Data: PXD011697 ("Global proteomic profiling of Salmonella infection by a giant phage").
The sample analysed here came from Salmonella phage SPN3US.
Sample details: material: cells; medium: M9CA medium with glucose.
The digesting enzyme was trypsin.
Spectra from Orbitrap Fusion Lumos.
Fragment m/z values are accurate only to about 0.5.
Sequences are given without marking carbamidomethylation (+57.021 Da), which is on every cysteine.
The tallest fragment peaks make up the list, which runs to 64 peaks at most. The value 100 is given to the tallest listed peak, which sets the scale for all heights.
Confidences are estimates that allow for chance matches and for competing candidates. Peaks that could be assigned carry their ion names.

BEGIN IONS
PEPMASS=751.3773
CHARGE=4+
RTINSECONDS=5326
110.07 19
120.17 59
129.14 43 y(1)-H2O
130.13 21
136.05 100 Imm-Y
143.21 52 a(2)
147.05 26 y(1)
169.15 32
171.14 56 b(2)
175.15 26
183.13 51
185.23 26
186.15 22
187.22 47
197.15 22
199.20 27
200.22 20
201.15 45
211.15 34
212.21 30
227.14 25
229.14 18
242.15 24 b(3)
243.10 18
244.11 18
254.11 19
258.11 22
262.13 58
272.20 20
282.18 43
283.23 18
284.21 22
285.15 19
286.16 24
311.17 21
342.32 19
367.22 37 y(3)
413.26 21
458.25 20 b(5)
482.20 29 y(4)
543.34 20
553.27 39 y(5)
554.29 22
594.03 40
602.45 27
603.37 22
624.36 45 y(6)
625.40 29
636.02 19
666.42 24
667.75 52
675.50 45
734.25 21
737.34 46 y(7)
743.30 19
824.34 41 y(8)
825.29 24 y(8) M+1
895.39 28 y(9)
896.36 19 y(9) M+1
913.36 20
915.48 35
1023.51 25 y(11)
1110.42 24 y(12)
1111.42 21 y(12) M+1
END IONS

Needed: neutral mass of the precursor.
Subtract 1.00728 from the m/z and multiply the result by 4: 3001.480 Da.

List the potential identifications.
VAAESAKPEYASYMPIAISGAASLAADYGK
Confidence: confident
Lower-ranked matches: none

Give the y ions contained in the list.
y1, y3, y4, y5, y6, y7, y8, y9, y11 and y12.

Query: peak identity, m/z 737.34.
The m/z 737.34 peak is y(7), meaning the last 7 residues (LAADYGK), charge 1+.